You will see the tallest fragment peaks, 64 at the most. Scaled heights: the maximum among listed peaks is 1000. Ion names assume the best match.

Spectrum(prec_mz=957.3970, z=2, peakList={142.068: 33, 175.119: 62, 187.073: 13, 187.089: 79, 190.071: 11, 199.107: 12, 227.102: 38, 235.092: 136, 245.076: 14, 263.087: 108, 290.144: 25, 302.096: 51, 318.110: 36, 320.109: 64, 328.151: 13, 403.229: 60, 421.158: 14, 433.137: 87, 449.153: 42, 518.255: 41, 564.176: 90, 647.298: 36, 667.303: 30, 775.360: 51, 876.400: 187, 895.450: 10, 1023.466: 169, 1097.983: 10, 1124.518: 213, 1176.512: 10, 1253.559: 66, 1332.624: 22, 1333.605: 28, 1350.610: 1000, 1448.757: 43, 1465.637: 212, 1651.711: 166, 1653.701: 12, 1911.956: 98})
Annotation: [(175.119, "y1"), (187.073, "int GE"), (199.107, "int PE-CO"), (227.102, "int PE"), (235.092, "a2"), (245.076, "b2-H2O"), (263.087, "b2"), (290.144, "y2"), (302.096, "b3-H2O"), (318.110, "int MGE"), (320.109, "b3"), (328.151, "int PET"), (403.229, "y3"), (421.158, "a4"), (433.137, "int MGED"), (449.153, "b4"), (518.255, "y4"), (564.176, "b5"), (647.298, "y5"), (667.303, "y11-NH3^2"), (775.360, "y6"), (876.400, "y7"), (1023.466, "y8"), (1124.518, "y9"), (1253.559, "y10"), (1350.610, "y11"), (1465.637, "y12"), (1651.711, "y14")]
Peptide matches:
* MMGEDPETFTQEDIDR (0.99)
Error: -1.3 ppm | Backbone bonds with an ion: 14 of 15 | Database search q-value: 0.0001 | Protein: Small ribosomal subunit protein uS9m (MRPS9, P82933) | Residues: 91-106 | Organism: Homo sapiens | Precursor neutral mass: 1912.779 Da | Specificity: one end was not made by the enzyme | Order not fixed by the main ion series: none

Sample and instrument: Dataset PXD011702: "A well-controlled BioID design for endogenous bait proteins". Organism: Homo sapiens. Conditions of this sample: strain: HCT116; material: cells; treatment: doxorubicin and biotin; dose: doxorubicin 1 µM; biotin 50 µM; time: 24 h; medium: McCoy's 5A with dialyzed FBS; extract: streptavidin enrichment of biotinylated proteins. The proteins were cleaved with trypsin. MS used: Q Exactive. Fragment m/z values are singly charged equivalents where a charge could be assigned, and as recorded otherwise.